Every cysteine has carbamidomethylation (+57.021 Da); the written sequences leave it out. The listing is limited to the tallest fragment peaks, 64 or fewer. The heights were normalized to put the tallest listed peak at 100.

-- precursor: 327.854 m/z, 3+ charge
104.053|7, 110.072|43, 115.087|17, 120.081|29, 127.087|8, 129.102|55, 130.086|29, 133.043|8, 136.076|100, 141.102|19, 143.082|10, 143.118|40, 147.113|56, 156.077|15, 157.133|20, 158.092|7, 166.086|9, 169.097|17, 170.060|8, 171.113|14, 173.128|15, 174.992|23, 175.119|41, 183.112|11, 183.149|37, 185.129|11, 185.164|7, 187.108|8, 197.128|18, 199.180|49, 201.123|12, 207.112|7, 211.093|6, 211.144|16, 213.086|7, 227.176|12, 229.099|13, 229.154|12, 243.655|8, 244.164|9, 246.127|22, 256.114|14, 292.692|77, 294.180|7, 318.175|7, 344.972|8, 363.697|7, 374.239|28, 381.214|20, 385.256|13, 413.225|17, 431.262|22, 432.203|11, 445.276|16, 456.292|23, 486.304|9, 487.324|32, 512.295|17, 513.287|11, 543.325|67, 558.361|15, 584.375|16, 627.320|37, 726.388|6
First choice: LAAVDVTHR
Posterior probability: 0.99
Modifications: none
Elemental formula: C42H72N14O13
Share of listed intensity explained: 15%
Measured neutral mass: 980.540 Da
Order not shown by the fragments: L1-A2, T7-H8
Ion assignments:
ion	m/z
immonium H	110.072
a2	157.133
y1-NH3	158.092
y1	175.119
b2	185.129
y6^2+	363.697
y3	413.225
y4	512.295
y5	627.320
y6	726.388

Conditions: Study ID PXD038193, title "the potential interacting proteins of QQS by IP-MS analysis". Sampled organism(s): Arabidopsis thaliana. Conditions of this sample: material: anthers; time: flower stage 12-15; genotype: QQS overexpression (35S:QQS-Flag); extract: anti-FLAG immunoprecipitation. Proteins were digested with trypsin. Peptides were fragmented with HCD and the spectra were recorded on LTQ.